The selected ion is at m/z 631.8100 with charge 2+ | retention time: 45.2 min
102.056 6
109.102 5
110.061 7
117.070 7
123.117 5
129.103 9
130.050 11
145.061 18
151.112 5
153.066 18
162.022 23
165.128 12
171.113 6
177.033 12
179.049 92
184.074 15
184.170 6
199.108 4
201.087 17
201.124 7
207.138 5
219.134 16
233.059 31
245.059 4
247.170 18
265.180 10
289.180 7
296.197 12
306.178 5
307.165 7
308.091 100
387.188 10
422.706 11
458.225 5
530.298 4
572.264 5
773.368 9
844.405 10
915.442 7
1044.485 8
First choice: [Acetyl]-SEKSVEAAAELS
Est. probability: 0.99
PTMs: acetylation on the N-terminus
Formula: C52H87N13O23
Theoretical neutral mass: 1261.6038 Da
Matched intensity: 18%
Bonds covered: 6 of 11
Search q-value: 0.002
Source protein: Parathymosin (Ptms, Q9D0J8)
Position in protein: 2-13
Observed mass: 1261.605 Da
Residues the ladder does not order: E2-K3, S4-A7, L11-S12
Assigned peaks: 219.134 -> y2; 130.050 -> b1; 387.188 -> b3; 773.368 -> b7; 844.405 -> b8; 422.706 -> b8++; 915.442 -> b9; 458.225 -> b9++; 1044.485 -> b10; 201.124 -> y2-H2O; 102.056 -> a1

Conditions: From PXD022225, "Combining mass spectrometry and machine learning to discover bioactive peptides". Derived from Mus musculus. Peptides analyzed as is, no protease digest. Method used for fragmentation: HCD.